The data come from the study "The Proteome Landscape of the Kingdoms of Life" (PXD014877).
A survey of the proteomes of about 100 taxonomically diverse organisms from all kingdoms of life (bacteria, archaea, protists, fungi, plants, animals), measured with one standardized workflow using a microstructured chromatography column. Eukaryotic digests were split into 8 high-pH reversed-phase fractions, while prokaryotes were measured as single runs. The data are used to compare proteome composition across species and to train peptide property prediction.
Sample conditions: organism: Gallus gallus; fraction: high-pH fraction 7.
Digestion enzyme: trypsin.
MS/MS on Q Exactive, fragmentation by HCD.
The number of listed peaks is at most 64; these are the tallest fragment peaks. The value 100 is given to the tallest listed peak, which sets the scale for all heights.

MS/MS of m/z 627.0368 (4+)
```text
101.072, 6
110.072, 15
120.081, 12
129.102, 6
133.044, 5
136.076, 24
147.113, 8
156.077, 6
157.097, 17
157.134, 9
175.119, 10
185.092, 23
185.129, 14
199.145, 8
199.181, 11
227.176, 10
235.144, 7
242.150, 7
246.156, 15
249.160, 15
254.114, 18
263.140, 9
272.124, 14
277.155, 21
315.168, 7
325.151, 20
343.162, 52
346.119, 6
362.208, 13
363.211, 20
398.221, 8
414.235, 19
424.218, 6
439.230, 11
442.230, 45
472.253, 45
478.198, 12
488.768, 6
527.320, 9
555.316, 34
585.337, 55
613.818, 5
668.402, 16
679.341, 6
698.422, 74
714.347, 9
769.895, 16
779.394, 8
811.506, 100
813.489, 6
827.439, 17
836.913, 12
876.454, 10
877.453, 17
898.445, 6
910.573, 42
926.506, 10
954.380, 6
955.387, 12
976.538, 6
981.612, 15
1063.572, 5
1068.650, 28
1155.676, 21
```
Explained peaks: y1 175.12 | y6 714.35 | y7 827.44 | y8 926.51 | y9 1063.57 | y10^2 613.82 | y11^2 679.34 | y13^2 779.39 | y14^2 836.91 | b3 346.12 | a1 133.04 | imm(Q) 101.07 | imm(H) 110.07 | imm(Y) 136.08
Candidates:
1. C(cam)NASANSQDSLMYHVLTAETHR, 90%
Formula: C102H161N33O37S2
Calculated monoisotopic mass: 2504.1173 Da
Order not shown by the fragments: C1-A3, S4-Q8, S10-L11, T17-H21